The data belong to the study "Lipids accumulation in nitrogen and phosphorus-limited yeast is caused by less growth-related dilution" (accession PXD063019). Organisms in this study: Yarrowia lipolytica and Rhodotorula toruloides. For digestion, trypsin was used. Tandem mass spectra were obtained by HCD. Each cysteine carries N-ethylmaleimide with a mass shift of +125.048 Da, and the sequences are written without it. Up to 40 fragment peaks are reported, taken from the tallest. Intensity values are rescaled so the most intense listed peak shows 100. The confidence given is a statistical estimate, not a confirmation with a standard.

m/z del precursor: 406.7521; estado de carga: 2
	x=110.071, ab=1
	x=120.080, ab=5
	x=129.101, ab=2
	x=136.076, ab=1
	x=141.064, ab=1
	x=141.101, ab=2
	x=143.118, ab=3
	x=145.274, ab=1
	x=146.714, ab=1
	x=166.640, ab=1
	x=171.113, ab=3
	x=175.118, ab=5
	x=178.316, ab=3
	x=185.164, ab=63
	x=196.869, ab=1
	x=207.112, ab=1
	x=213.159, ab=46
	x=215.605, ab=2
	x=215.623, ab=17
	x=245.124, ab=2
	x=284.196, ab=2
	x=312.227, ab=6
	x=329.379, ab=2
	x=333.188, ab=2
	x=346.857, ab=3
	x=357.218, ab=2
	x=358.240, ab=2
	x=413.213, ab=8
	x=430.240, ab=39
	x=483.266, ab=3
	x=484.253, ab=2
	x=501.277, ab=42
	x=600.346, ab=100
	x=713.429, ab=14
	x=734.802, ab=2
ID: VLVAPASR
Assignment confidence: 99%
Matched intensity: 92%; Precursor neutral mass: 811.490 Da
Fragment assignments:
175.118 → y1
333.188 → y3
430.240 → y4
215.623 → y4(2+)
501.277 → y5
600.346 → y6
713.429 → y7
357.218 → y7(2+)
213.159 → b2
312.227 → b3
245.124 → y2-NH3
413.213 → y4-NH3
207.112 → y4-NH3(2+)
483.266 → y5-H2O
484.253 → y5-NH3
185.164 → a2
143.118 → int VA-CO
171.113 → int VA
284.196 → int LVA